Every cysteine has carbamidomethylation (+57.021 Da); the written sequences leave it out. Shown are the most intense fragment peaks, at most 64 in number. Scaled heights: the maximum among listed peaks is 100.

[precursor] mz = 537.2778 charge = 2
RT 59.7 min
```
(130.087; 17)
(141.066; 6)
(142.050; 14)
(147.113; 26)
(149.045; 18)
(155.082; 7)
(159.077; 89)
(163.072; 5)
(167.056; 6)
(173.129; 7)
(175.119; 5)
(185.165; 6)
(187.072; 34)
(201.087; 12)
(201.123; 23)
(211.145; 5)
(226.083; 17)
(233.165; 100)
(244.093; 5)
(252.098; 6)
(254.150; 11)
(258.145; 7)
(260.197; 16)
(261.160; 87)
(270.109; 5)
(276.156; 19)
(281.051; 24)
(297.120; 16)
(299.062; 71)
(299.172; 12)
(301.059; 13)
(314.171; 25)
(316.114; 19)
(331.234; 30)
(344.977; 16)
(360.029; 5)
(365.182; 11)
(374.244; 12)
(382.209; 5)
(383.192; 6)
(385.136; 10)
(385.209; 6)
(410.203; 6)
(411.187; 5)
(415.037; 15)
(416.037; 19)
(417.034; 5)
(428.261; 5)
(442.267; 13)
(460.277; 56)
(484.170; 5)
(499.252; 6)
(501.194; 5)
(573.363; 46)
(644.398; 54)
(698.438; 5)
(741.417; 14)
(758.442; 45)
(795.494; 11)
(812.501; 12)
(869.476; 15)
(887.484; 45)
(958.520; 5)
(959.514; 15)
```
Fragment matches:
mz,ion
147.113,y(1) +K
260.197,y(2) +L
331.234,y(3) +A
460.277,y(4) +E
573.363,y(5) +I
644.398,y(6) +A
758.442,y(7) +N
887.484,y(8) +E
958.520,y(9) +A
187.072,b(2) +N[+0.9840]A
316.114,b(3) +E
501.194,b(5) +NA
130.087,y(1)-NH3
442.267,y(4)-H2O
741.417,y(7)-NH3
869.476,y(8)-H2O
484.170,b(5)-NH3
159.077,a(2)
201.087,int. AE
226.083,int. EN-H2O
244.093,int. EN
299.172,int. NAI
314.171,int. AIE
385.209,int. AIEA
First choice: N[+0.9840]AENAIEALK
Match probability: 98%
Chemical formula: C45H76N12O18
Mass error: +0.9 ppm
Bond coverage: 9 of 9
Precursor neutral mass: 1072.541 Da
Order taken from the database: none

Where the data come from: Taxonomy: Mus musculus. Experimental condition: material: soleus muscle fiber sarcoplasm, laser-microdissected; extract: tryptic digest. Digestion was done with trypsin. Instrument: Q Exactive.